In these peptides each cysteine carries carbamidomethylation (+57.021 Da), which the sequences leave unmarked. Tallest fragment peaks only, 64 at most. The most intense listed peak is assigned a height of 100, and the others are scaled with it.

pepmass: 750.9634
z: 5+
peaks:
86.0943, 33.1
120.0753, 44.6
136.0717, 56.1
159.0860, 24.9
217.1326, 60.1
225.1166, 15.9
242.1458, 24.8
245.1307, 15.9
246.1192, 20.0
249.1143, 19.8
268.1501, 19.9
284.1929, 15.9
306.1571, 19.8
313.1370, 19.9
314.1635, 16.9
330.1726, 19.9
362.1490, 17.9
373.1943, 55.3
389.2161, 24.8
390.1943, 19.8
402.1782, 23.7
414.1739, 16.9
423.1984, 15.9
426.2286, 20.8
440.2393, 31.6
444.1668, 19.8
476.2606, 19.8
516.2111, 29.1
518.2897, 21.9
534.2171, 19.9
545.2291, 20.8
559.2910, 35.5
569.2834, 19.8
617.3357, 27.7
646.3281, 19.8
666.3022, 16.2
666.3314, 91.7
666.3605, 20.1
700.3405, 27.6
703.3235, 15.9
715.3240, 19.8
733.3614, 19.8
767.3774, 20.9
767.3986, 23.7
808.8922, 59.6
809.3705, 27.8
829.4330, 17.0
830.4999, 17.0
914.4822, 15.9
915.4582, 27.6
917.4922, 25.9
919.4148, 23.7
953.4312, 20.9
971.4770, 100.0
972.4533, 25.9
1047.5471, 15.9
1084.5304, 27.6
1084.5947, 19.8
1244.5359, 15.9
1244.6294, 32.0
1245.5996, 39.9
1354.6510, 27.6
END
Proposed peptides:
#1 LQFWAVTAENEPSAGLLSGYPFQCLGFTPEHQR: 0.90
Elemental formula: C171H248N44O50S | Monoisotopic mass: 3749.7937 Da | Organism: Homo sapiens | Measured neutral mass: 3749.781 Da | Residues whose order the peaks leave open: L1-Q2, W4-A5, V6-A8, E9-Y20, P21-L25, G26-F27, H31-R33
Peaks accounted for: 86.0943 -> imm(L/I) | 242.1458 -> b2 | 389.2161 -> b3 | 402.1782 -> int QCL | 440.2393 -> y3 | 569.2834 -> y4 | 646.3281 -> b5 | 666.3314 -> y5 | 703.3235 -> int PFQCLG | 767.3774 -> y6 | 808.8922 -> y13++ | 829.4330 -> b7-NH3 | 917.4922 -> b8 | 953.4312 -> y16-H2O++ | 971.4770 -> y8 | 1354.6510 -> y11-H2O

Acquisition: Sample from Homo sapiens. The protease here was trypsin. The data come from TripleTOF 5600.